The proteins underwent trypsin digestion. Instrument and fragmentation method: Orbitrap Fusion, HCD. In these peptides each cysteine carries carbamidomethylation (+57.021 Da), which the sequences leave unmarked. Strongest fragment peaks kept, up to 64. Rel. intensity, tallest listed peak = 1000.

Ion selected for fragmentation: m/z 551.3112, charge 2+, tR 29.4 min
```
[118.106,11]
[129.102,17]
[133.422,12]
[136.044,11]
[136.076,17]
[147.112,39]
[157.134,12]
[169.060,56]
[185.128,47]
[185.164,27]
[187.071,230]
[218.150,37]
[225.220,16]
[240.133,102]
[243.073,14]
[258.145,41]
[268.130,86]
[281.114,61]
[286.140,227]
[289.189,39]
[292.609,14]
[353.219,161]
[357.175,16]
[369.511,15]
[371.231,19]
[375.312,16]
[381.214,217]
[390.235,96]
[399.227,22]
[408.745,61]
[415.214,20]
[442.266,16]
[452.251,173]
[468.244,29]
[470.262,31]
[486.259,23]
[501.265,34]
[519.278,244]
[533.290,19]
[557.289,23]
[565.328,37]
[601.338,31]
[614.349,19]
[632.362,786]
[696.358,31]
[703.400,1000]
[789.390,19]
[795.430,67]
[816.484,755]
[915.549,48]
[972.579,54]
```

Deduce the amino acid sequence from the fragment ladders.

The neutral mass is 1100.608 Da for the 2+ precursor at m/z 551.3112.

y ions in order from the C-terminus, measured from water plus a proton (19.018):
y1 147.112: +128.094 = K
y2 218.150: +71.038 = A
y3 289.189: +71.039 = A
y4 390.235: +101.046 = T
y5 519.278: +129.043 = E
y6 632.362: +113.084 = L/I
y7 703.400: +71.038 = A
y8 816.484: +113.084 = L/I
y9 915.549: +99.065 = V
y10 972.579: +57.030 = G
Last y ion to whole peptide (MH+): 129.04 = E

b series from the N-terminal end, starting value H+ (1.007):
b ion 187.071: +186.064 = a gap that may be W, or A + D, or E + G (this step gives no order)
b ion 286.140: +99.069 = V
b ion 399.227: +113.087 = L/I
b ion 470.262: +71.035 = A

The matched sequence, EGVLALETAAK, has a theoretical mass of 1100.608 Da. Telling L from I takes more than these masses.

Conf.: 99%
Peaks accounted for:
ion	m/z
y1	147.112
y2	218.150
y3	289.189
y4	390.235
y5	519.278
y6	632.362
y7	703.400
y8	816.484
y8 2+	408.745
y9	915.549
y10	972.579
b2	187.071
b3	286.140
b4	399.227
b5	470.262
y1-H2O	129.102
y5-H2O	501.265
y6-H2O	614.349
b2-H2O	169.060
b3-H2O	268.130
b4-H2O	381.214
b5-H2O	452.251
b6-H2O	565.328
b8-H2O	795.430
a3	258.145
a4	371.231
a5	442.266
internal LA-CO	157.134
internal LA	185.128